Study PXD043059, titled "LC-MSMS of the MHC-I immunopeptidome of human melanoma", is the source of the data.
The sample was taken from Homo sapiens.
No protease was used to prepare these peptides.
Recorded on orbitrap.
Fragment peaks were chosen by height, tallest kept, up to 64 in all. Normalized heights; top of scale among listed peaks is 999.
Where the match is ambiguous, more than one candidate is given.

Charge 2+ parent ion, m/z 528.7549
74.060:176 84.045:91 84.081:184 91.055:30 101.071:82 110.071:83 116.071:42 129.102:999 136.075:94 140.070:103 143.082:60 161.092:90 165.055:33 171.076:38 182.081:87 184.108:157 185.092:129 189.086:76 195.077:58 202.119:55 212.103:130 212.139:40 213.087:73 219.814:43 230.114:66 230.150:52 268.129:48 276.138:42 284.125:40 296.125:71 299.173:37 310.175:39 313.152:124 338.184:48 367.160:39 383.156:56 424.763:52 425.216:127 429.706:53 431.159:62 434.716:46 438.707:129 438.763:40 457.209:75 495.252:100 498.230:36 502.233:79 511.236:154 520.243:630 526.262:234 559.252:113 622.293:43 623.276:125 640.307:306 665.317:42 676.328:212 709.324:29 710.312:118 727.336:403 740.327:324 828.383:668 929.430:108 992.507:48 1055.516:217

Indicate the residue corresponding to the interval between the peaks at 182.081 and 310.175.
A residue mass of 128.095, that of lysine (K), matches the observed gap of 128.094.

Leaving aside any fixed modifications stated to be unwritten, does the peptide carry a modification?
The answer is yes: oxidation on M7.

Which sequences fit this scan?
1. STKPADM[+15.9949]KY (prob. 99%)

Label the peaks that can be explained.
y1 (182.081) | y2 (310.175) | y3 (457.209) | y6 (740.327) | y7^2 (434.716) | b2 (189.086) | y6-CH4SO (676.328) | b2-H2O (171.076) | b3-H2O (299.173) | b8-NH3^2 (429.706) | a2 (161.092) | precursor-NH3^2 (520.243) | imm T (74.060) | imm K-NH3 (84.081) | imm Y (136.075)
Likely also present: QTTSNTSRY, charge 2, m/z 529.25; its peaks: b2 (230.114) | y2 (338.184) | y3 (425.216) | y4 (526.262) | y5 (640.307) | y6 (727.336) | y7 (828.383) | y8 (929.430)